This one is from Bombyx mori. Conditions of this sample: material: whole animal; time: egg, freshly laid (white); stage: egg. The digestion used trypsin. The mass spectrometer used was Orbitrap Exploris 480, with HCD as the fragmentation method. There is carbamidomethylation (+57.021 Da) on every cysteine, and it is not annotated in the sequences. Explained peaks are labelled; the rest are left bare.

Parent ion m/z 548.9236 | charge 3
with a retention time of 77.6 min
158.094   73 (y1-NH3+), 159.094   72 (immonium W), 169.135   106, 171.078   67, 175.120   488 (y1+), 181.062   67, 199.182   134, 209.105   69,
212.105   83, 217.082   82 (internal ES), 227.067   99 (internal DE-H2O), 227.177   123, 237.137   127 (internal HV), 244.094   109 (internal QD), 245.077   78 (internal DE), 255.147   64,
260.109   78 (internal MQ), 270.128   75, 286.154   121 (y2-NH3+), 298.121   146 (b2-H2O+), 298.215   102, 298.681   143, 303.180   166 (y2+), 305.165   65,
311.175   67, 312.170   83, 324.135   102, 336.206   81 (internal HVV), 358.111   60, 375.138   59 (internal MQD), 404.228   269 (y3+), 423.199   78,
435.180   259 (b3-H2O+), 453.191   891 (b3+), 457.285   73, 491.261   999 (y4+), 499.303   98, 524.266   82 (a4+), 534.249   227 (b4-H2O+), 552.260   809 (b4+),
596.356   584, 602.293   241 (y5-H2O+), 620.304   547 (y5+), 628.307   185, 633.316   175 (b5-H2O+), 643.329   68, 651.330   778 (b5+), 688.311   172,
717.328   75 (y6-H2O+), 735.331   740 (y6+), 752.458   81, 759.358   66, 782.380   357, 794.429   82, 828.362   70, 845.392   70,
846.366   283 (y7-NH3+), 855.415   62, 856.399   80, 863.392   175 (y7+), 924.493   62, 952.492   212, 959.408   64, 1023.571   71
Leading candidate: [+42.0106]-SWHVVMQDESTQR
Confidence: high, 90%
Calculated monoisotopic mass: 1643.7362 Da
Share of listed intensity explained: 68%
Backbone bonds with an ion: 10 of 12
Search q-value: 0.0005
Order not fixed by the main ion series: S1-H3